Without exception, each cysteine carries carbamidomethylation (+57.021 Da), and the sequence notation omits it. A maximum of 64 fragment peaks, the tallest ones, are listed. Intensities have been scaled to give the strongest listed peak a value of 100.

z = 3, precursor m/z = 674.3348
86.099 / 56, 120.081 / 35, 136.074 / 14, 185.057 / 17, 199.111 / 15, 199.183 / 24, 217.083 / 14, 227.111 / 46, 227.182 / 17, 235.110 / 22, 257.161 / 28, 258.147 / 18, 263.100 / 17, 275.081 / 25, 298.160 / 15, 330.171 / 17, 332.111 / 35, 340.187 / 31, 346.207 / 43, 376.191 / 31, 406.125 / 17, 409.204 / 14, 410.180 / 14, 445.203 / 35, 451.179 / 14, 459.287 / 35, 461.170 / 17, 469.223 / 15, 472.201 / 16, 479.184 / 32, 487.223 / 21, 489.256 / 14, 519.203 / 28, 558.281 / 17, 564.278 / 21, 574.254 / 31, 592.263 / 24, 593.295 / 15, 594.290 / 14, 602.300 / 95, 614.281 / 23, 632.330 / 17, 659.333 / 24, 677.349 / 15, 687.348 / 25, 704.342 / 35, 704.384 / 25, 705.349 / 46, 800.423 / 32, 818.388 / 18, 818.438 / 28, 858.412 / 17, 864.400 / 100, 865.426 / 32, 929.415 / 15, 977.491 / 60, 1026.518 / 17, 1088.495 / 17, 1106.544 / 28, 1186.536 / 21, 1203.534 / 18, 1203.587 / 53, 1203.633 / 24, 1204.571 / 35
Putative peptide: LLSEDFLPEICNMIAQK, 99%
Mass error: -9.1 ppm; Bonds covered: 9 of 16; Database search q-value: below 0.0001; Protein match: Chromatin remodeling regulator CECR2 (CECR2, Q9BXF3); Protein positions: 274-290; Protein's organism: Homo sapiens; Measured neutral mass: 2019.983 Da; Stretches of unproven order: L1-D5, N12-M13, A15-K17
Ions assigned:
ion	m/z
y7	864.40
y10^2	602.30
y8	977.49
L/I immonium	86.10
y10	1203.59
b6	705.35
y3	346.21
F immonium	120.08
internal SED	332.11
y4	459.29
b7-18	800.42
internal DFL	376.19
internal LPE	340.19
b7	818.44
y2-18	257.16
y9	1106.54
y6	704.38
b6-18	687.35
internal CN	275.08
a2	199.18
y10-17	1186.54
y2-17	258.15
b5	558.28
internal CNM	406.13
b9-18	1026.52
y10-18^2	593.30
a6	677.35
y8^2	489.26
internal SE	217.08

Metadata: Sample: Homo sapiens. Protein cleavage by trypsin. Instrument for these spectra: TripleTOF 5600.